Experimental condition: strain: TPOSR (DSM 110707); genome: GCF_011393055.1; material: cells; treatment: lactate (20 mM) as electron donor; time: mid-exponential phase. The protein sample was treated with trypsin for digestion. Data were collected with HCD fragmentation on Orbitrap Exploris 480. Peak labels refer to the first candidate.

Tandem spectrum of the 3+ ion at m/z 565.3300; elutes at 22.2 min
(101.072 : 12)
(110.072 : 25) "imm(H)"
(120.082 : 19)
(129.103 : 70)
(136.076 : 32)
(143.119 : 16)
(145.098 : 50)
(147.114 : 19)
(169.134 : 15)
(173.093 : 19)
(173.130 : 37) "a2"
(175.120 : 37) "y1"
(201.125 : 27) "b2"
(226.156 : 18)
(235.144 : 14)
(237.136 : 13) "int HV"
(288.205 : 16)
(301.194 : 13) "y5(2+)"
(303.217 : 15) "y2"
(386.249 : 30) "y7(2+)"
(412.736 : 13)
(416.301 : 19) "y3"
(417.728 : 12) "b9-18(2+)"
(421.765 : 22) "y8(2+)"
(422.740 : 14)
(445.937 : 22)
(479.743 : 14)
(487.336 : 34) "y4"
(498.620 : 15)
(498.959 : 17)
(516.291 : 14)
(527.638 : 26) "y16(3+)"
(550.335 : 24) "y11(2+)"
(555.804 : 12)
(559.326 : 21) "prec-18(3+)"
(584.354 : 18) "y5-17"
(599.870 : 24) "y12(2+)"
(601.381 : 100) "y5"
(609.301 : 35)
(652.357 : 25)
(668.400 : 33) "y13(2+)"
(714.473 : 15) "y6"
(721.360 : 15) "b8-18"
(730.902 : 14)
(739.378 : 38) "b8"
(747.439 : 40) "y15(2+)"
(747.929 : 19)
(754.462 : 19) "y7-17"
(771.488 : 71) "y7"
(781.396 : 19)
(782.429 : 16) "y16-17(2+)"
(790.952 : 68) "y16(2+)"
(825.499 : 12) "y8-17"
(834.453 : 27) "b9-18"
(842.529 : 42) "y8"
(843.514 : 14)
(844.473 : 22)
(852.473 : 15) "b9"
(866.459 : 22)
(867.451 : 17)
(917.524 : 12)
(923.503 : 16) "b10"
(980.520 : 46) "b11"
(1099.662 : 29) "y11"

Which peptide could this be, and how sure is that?
LSSAHVGSLAGLNALKR
Certainty: confident